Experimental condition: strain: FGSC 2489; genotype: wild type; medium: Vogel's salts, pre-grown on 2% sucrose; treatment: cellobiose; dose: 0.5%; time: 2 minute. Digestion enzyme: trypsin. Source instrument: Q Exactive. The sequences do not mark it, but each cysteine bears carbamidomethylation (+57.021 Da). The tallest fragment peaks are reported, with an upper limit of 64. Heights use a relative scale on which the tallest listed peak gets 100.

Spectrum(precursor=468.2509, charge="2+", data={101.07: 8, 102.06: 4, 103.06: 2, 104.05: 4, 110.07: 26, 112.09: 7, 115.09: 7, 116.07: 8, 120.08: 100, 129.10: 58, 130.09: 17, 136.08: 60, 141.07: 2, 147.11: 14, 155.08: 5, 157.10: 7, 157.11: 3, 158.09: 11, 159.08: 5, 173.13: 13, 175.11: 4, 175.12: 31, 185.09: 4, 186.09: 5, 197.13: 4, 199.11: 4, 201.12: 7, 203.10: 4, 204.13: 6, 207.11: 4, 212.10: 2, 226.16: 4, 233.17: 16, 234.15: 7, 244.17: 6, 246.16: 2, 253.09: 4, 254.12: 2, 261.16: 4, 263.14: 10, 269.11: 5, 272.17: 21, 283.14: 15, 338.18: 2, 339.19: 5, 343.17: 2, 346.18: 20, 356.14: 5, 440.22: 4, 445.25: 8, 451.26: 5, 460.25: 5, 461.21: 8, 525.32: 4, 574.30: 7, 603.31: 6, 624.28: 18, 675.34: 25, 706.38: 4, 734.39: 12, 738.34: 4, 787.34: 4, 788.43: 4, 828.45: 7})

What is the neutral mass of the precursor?
M = (m/z − 1.00728) × 2 = 934.487 Da.

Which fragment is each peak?
y(1) +R: 175.12
y(2) +A: 246.16
y(4) +QA: 445.25
y(5) +E: 574.30
y(6) +T: 675.34
y(6)^2+: 338.18
y(7) +L: 788.43
b(2) +FL: 261.16
y(1)-H2O: 157.11
y(1)-NH3: 158.09
a(2): 233.17
immonium Q: 101.07
immonium E: 102.06
immonium R-NH3: 112.09
immonium F: 120.08

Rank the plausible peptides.
FLTEQAAR [0.99]

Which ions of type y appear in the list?
y1, y2, y4, y5, y6 and y7.